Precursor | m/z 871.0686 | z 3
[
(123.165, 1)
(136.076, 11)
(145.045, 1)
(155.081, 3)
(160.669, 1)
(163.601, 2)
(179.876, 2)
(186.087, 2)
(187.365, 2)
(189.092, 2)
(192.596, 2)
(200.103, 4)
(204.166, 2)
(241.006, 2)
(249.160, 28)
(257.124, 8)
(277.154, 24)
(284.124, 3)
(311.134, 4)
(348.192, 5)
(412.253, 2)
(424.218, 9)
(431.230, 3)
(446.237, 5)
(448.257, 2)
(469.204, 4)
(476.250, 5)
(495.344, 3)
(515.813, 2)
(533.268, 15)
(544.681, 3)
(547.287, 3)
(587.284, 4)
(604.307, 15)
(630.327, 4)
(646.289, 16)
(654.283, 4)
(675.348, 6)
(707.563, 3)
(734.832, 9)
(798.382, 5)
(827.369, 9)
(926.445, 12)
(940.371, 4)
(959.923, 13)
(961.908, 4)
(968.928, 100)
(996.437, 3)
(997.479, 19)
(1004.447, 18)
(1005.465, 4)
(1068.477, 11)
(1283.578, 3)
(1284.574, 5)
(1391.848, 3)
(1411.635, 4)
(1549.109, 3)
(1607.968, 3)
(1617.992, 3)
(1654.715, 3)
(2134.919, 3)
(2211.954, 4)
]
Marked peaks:
446.237 → y6
798.382 → y10
926.445 → y12 +GA
997.479 → y13 +A
1283.578 → y17
1411.635 → y19 +GA
734.832 → y20^2 +G
827.369 → y22^2 +GQ
968.928 → y25^2 +PGE
1068.477 → y28^2 +GAA
277.154 → b2 +LY
348.192 → b3 +A
476.250 → b4 +Q
533.268 → b5 +G
604.307 → b6 +A
675.348 → b7 +A
1004.447 → b24^2
959.923 → y25-H2O^2
587.284 → b6-NH3
249.160 → a2
448.257 → a4
155.081 → int. PG
186.087 → int. QG
200.103 → int. AQ
257.124 → int. AQG
284.124 → int. PGE
469.204 → int. PGEGQ
136.076 → imm(Y)
1284.574 → y17 M+1
Suggested sequence: LYAQGAAPGEGQGGAGGGDAGAGHASGGGGAK, probability 90%
Elemental formula: C106H163N37O41
Theoretical neutral mass: 2610.1807 Da
Matched intensity: 76%
Backbone bonds with an ion: 15 of 31
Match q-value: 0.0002
Residues whose order the peaks leave open: L1-Y2, P8-E10, G11-Q12, G14-A15, G16-D19, G21-A22, G23-H24, A25-S26, G27-K32

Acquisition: Sample from Candidatus Thiodictyon syntrophicum str. Cad16. Sample conditions: strain: Cad16T; genome: GCA_002813775.1; material: cells from in situ dialysis bag culture; medium: autotrophic Pfennig's medium II; setting: Lake Cadagno chemocline, in situ. Enzymatic digestion was performed using trypsin. Mass spectrometer Q Exactive, fragmentation HCD.